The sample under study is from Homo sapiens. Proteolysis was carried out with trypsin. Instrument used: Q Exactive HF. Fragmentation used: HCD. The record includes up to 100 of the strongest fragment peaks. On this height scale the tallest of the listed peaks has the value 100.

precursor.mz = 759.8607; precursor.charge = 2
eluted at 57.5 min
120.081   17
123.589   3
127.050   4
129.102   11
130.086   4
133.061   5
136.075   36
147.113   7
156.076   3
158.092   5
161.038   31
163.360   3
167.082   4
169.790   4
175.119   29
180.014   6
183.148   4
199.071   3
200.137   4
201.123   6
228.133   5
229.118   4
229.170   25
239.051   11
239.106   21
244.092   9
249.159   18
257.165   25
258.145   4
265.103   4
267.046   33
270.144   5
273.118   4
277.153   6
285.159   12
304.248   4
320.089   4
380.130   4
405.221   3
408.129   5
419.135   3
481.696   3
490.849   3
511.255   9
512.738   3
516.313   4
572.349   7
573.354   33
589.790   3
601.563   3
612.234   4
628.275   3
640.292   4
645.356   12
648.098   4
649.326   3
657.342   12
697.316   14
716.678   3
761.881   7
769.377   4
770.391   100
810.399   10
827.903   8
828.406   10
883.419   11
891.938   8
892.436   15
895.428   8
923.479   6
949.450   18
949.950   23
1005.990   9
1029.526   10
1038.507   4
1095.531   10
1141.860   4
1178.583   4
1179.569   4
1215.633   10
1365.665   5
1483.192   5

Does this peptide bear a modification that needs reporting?
Yes - oxidation on M3.

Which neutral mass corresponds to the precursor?
1517.707 Da = 2 × (m/z − 1.00728).

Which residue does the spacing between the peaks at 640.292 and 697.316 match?
The spacing comes out at 57.024. That corresponds to glycine (G), residue mass 57.021.

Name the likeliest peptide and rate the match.
YLM[+15.9949]GDLLGEGSYGK
Reliability: firm, 99%

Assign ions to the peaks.
ion	m/z
y1	147.113
y5	511.255
y6	640.292
y7	697.316
y8	810.399
y9	923.479
y10	1038.507
y11	1095.531
b2	277.153
y1-18	129.102
y1-17	130.086
a2	249.159
Y immonium	136.075

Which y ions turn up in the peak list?
y1, y5, y6, y7, y8, y9, y10 and y11.

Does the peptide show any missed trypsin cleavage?
No.

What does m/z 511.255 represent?
The annotation at m/z 511.255 is y5, which stands for the last 5 residues (GSYGK), charge 1+.

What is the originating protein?
Serine/threonine-protein kinase STK11 (STK11, Q15831), residues 49 to 62.